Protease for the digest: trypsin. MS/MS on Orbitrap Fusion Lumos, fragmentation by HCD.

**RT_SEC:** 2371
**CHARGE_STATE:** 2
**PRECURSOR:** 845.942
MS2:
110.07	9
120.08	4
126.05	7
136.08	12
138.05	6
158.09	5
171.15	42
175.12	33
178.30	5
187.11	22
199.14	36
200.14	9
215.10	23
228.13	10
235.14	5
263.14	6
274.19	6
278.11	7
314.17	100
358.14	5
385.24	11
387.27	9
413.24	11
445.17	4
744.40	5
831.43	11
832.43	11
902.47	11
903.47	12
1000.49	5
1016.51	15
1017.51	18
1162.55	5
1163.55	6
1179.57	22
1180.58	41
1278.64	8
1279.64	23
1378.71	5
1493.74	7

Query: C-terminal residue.
Arginine (R).

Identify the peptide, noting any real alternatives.
VVDVVYNASNNELVR (confident)

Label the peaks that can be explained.
175.12 (y1), 274.19 (y2), 387.27 (y3), 744.40 (y6), 831.43 (y7), 902.47 (y8), 1016.51 (y9), 1179.57 (y10), 1278.64 (y11), 199.14 (b2), 314.17 (b3), 413.24 (b4), 158.09 (y1-NH3), 1162.55 (y10-NH3), 171.15 (a2), 385.24 (a4), 187.11 (int(VD-CO)), 215.10 (int(VD)), 235.14 (int(VY-CO)), 263.14 (int(VY)), 278.11 (int(YN)), 358.14 (int(NNE)), 445.17 (int(SNNE)), 136.08 (Y immonium), 832.43 (y7 13C), 903.47 (y8 13C), 1017.51 (y9 13C), 1163.55 (y10-NH3 13C)

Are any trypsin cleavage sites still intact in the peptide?
The peptide contains none.

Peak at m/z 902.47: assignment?
The m/z 902.47 peak is y8, meaning the last 8 residues (ASNNELVR), charge 1+.

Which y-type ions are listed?
y1, y2, y3, y6, y7, y8, y9, y10 and y11.

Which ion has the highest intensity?
m/z 314.17 is labelled b3, which refers to the first 3 residues (VVD), charge 1+.